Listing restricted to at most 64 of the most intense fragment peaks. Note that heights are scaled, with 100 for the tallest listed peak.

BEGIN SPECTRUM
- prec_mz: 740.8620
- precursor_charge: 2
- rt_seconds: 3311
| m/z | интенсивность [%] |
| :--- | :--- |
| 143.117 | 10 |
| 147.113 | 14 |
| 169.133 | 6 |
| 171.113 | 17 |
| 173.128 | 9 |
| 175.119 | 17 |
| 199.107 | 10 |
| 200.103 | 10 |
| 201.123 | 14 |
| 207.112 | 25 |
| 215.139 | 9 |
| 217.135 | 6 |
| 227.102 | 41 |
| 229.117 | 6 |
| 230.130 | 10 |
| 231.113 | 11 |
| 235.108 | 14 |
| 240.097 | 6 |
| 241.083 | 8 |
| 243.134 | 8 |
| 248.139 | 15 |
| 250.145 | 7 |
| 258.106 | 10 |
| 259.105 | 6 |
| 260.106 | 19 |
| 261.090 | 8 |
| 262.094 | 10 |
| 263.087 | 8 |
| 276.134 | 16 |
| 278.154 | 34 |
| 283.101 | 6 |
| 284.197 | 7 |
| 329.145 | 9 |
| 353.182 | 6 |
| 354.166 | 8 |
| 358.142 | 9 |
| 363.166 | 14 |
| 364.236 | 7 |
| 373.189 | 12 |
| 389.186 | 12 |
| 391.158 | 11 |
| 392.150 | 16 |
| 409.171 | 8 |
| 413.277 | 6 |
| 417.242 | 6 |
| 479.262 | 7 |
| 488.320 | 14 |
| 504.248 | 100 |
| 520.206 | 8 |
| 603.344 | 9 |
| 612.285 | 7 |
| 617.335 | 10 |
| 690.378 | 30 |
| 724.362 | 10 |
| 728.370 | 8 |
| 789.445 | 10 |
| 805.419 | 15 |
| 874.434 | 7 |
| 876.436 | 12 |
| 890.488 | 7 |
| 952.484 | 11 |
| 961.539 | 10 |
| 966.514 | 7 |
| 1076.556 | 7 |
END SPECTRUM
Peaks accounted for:
147.113 y1 +K
278.154 y2 +M
504.248 y4 +PE
617.335 y5 +I
876.436 y7 +MQ
235.108 b2 +YA
363.166 b3 +Q
389.186 y3-18
728.370 y6-17
207.112 a2
329.145 internal AQE
358.142 internal PEM
373.189 internal LMQ
Best match: YAQELMQIPEMK
Est. probability: 0.99
Modifications: none | Elemental formula: C65H105N15O20S2 | Calculated monoisotopic mass: 1479.7102 Da | Precursor mass error: -0.5 ppm | Share of listed intensity explained: 34% | Bonds covered: 7 of 11 | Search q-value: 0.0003 | Organism: Madurella mycetomatis | Order not fixed by the main ion series: Y1-A2, E4-L5, M6-Q7, P9-E10

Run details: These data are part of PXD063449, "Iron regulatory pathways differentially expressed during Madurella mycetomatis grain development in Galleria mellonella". The sample is from Madurella mycetomatis. Experimental condition: strain: MM55; material: mycelia; treatment: iron limitation; time: 7 days; medium: iron-deplete yeast nitrogen base with glucose and glutamine, pH 6.5; extract: SDS lysate, FASP tryptic digest. The protein sample was treated with trypsin for digestion. Instrument: Q Exactive, HCD.